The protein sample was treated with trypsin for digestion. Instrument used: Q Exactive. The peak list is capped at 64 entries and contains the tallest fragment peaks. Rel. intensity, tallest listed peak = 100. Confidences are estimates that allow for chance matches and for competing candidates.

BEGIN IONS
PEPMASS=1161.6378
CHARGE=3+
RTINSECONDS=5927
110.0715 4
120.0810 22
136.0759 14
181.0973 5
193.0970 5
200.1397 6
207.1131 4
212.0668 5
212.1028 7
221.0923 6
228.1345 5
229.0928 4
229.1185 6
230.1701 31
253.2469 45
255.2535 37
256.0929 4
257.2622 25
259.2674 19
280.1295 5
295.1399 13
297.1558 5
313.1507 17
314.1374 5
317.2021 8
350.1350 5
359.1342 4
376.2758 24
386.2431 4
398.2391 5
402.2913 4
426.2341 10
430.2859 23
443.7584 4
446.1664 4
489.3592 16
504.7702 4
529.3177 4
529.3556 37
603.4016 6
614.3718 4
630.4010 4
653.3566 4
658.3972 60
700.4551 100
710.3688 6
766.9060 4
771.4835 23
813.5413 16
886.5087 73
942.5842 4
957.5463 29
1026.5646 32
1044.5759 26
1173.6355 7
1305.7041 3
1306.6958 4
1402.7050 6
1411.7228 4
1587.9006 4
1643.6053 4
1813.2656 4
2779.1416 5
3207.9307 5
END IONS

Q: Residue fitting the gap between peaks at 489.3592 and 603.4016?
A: It works out to 114.0424, which fits asparagine (N) (residue mass 114.0429).

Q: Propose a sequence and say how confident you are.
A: [+229.1629]-SLVELDASFNNLSYLPTNIGYELPNLK[+229.1629] (confident)

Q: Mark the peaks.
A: y1 (376.2758), y2 (489.3592), y3 (603.4016), y4 (700.4551), y5 (813.5413), y6 (942.5842), y12 (1587.9006), b1 (317.2021), b2 (430.2859), b3 (529.3556), b4 (658.3972), b5 (771.4835), b6 (886.5087), b7 (957.5463), b8 (1044.5759), b8-18 (1026.5646), b9-18 (1173.6355), b11-17 (1402.7050), a2 (402.2913), a4 (630.4010), int GY-28 (193.0970), int NL-28 (200.1397), int PN (212.1028), int GY (221.0923), int NL (228.1345), int NN (229.0928), int VE (229.1185), int PTN-18 (295.1399), int PTN (313.1507), int GYE (350.1350), int LPTN (426.2341), F immonium (120.0810), Y immonium (136.0759), whole tag (230.1701)

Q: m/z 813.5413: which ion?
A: The signal at m/z 813.5413 corresponds to y5, namely the last 5 residues (LPNLK), charge 1+.

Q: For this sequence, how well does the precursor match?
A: Referenced to the computed m/z of 1161.6323, the error is +4.7 ppm.

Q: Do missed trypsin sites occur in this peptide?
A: No missed cleavages.

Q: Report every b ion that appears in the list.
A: b1, b2, b3, b4, b5, b6, b7 and b8.